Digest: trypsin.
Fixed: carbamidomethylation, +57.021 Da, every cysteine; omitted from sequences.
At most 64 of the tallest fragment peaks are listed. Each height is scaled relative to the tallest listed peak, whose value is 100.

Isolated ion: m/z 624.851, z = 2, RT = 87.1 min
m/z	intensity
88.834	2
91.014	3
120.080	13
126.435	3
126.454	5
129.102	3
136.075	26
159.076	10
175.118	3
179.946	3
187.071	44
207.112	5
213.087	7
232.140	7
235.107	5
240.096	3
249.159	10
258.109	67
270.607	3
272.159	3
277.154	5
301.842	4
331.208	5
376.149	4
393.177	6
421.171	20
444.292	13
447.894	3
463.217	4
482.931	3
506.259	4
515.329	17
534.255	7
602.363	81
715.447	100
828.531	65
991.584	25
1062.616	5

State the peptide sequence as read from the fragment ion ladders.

The precursor's neutral mass is 1247.687 Da, given m/z 624.851 and charge 2+.

y fragments, read from the C-terminus, starting with one water and one proton (19.018):
y1 175.118: +156.100 = R
y2 232.140: +57.022 = G
y3 331.208: +99.068 = V
y4 444.292: +113.084 = L/I
y5 515.329: +71.037 = A
y6 602.363: +87.034 = S
y7 715.447: +113.084 = L/I
y8 828.531: +113.084 = L/I
y9 991.584: +163.053 = Y
Going from the last y ion to the whole peptide (MH+): 257.11 = perhaps A + W, or E + Q (order unknown)

From a start of one proton (1.007), the b ions read from the N-terminal end:
b ion 187.071: +186.064 = perhaps W, or A + D, or E + G (order unknown)
b ion 258.109: +71.038 = A
b ion 421.171: +163.062 = Y
b ion 534.255: +113.084 = L/I

These singly charged ions give only part of the sequence: (186.064 Da)AYLLSALVGR. Any L could be I.

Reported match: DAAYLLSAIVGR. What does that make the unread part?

DA weighs 186.064, for the gap of 186.064.
Whole peptide: calculated 1247.687 Da, measured 1247.687.

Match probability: 0.99
Peak annotations:
* 136.075 = Y immonium
* 159.076 = a2
* 175.118 = y1
* 187.071 = b2
* 207.112 = int AY-CO
* 232.140 = y2
* 235.107 = int AY
* 240.096 = b3-H2O
* 249.159 = int YL-CO
* 258.109 = b3
* 272.159 = int LSA
* 277.154 = int YL
* 331.208 = y3
* 393.177 = a4
* 421.171 = b4
* 444.292 = y4
* 506.259 = a5
* 515.329 = y5
* 534.255 = b5
* 602.363 = y6
* 715.447 = y7
* 828.531 = y8
* 991.584 = y9